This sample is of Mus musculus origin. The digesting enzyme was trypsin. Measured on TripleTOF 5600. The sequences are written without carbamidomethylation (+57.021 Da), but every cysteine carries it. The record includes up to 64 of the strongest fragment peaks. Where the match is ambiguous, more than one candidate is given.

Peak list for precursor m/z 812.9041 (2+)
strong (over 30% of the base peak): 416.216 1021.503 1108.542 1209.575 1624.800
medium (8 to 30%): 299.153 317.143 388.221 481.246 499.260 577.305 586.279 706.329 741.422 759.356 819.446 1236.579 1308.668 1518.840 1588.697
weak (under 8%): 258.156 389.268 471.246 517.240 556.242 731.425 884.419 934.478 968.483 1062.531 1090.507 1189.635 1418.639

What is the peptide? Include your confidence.
TSQVTSSDLESTLEK
Chance of being right: 0.99

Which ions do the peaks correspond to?
b3 at 317.143, a4 at 388.221, b4 at 416.216, b5-H2O at 499.260, b6-H2O at 586.279, y7 at 819.446, y8 at 934.478, y9 at 1021.503, y10-H2O at 1090.507, y10 at 1108.542, y11 at 1209.575, b12 at 1236.579, y12 at 1308.668, precursor at 1624.800

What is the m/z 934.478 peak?
For m/z 934.478, the assignment is y8: the last 8 residues (DLESTLEK), charge 1+.

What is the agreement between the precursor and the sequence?
The m/z should be 812.8992 in theory, so the error is +6.0 ppm.

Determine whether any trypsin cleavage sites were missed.
No missed sites.

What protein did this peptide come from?
Leucine-rich PPR motif-containing protein, mitochondrial (Lrpprc, Q6PB66), residues 655 to 669.